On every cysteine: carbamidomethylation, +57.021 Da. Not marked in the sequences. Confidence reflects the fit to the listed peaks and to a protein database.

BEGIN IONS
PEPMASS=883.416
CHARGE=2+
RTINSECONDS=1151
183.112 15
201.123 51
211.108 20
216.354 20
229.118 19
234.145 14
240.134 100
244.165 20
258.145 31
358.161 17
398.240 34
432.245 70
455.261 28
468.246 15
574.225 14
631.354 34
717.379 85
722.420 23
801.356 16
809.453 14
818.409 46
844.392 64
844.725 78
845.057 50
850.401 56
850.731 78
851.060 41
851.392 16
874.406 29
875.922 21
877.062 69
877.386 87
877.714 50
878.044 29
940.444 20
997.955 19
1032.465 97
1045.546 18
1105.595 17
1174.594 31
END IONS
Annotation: y2 234.145, y4 432.245, y9 1045.546, y10 1174.594, b5-H2O 574.225, b14-H2O^2 801.356, precursor-H2O^2 874.406
Sequence: EANNYEEELNKPTSK
Reliability: 0.90
Calculated mass: 1764.8166 Da
Protein match: Secretogranin-3 (SCG3, A6QLI2)
Location: 207-221
Order not shown by the fragments: E1-Y5, E7-K11, P12-T13, S14-K15

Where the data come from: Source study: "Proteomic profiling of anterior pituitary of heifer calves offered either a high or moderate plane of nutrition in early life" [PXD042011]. The biological material was derived from Bos taurus. Recorded for this sample: material: anterior pituitary; time: 21 weeks of age. The protease used was trypsin. Tandem mass spectra were obtained on Q Exactive HF by means of HCD fragmentation.